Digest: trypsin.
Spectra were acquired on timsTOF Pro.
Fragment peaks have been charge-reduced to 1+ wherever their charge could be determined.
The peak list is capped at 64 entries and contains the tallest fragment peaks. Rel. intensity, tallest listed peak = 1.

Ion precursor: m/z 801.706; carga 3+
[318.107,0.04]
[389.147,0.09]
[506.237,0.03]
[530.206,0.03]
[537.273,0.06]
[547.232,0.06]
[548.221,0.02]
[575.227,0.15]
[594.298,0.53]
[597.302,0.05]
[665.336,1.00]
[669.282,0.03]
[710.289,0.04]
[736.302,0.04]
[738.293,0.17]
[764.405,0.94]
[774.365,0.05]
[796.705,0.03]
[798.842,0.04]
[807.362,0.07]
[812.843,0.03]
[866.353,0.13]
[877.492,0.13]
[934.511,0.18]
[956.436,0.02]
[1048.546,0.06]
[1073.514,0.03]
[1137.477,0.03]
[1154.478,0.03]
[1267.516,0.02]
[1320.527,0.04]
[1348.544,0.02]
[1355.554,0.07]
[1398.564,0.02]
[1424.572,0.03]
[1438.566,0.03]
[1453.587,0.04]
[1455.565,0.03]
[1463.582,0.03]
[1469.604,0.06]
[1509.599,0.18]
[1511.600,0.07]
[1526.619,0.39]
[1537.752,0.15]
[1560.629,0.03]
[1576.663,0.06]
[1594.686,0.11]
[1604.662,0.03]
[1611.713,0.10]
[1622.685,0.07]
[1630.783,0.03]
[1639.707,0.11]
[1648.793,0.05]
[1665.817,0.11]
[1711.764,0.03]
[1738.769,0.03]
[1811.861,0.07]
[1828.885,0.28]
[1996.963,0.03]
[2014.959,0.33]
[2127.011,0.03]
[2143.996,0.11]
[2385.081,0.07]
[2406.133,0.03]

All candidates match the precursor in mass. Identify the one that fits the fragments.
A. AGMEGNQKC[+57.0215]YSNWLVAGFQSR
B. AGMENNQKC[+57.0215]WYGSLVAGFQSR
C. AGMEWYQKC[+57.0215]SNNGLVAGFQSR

C fits best. Matched b and y ion counts: 11 for A, 11 for B and 22 for C.

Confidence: 99%
Fragment ions:
* 537.273 = y4+
* 594.298 = y5+
* 665.336 = y6+
* 764.405 = y7+
* 877.492 = y8+
* 934.511 = y9+
* 1048.546 = y10+
* 1537.752 = y14+
* 1665.817 = y15+
* 1828.885 = y16+
* 2014.959 = y17+
* 2143.996 = y18+
* 389.147 = b4+
* 575.227 = b5+
* 738.293 = b6+
* 866.353 = b7+
* 1154.478 = b9+
* 1355.554 = b11+
* 1469.604 = b12+
* 1526.619 = b13+
* 1639.707 = b14+
* 1738.769 = b15+
* 1648.793 = y15-NH3+
* 1811.861 = y16-NH3+
* 1996.963 = y17-H2O+
* 669.282 = b11-H2O++
* 1509.599 = b13-NH3+
* 1622.685 = b14-NH3+
* 547.232 = a5+
* 1611.713 = a14+